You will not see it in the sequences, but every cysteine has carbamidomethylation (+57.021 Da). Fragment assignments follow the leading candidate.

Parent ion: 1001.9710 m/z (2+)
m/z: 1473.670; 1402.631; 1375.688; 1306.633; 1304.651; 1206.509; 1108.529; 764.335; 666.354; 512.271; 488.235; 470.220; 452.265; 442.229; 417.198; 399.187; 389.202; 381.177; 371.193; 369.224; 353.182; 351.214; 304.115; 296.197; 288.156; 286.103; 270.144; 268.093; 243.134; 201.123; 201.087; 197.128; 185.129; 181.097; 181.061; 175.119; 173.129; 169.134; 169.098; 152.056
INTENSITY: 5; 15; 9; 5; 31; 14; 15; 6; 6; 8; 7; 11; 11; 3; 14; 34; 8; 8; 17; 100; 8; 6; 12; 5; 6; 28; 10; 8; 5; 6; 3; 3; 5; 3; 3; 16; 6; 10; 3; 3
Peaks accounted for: 175.12 (y1 +R), 369.22 (y3 +PP), 764.34 (y6 +VDT[+79.9663]), 1206.51 (y10), 1402.63 (y12 +PV), 1473.67 (y13 +A), 304.12 (b3 +ESS), 417.20 (b4 +I), 351.21 (y3-H2O), 452.27 (y4-H3PO4), 666.35 (y6-H3PO4), 1108.53 (y10-H3PO4), 1304.65 (y12-H3PO4), 1375.69 (y13-H3PO4), 286.10 (b3-H2O), 399.19 (b4-H2O), 512.27 (b5-H2O), 389.20 (a4), 169.10 (int AP), 169.13 (int PV-CO), 173.13 (int SI-CO), 185.13 (int IA), 197.13 (int PV), 201.12 (int SI), 270.14 (int SSI-H2O), 288.16 (int SSI)
Candidates, best first:
- ESSIIAPVPTEDVDT[+79.9663]PPR | high
Molecular formula: C83H136N21O34P
Calculated monoisotopic mass: 2001.9296 Da
Mass error: -1.1 ppm
Backbone bonds with an ion: 8 of 17
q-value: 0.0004
Protein's organism: Mus musculus
Measured neutral mass: 2001.927 Da
Order not shown by the fragments: E1-S3, P7-V8, P9-D12, V13-T15

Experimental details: Species: Mus musculus. Experimental condition: material: CD11b+ myeloid bone marrow cells; genotype: Ptpn11 D61G heterozygous; time: 2 h; medium: serum-free medium; extract: TiO2-enriched phosphopeptides. The peptides come from proteins digested with trypsin. The experiment used Q Exactive as its mass spectrometer.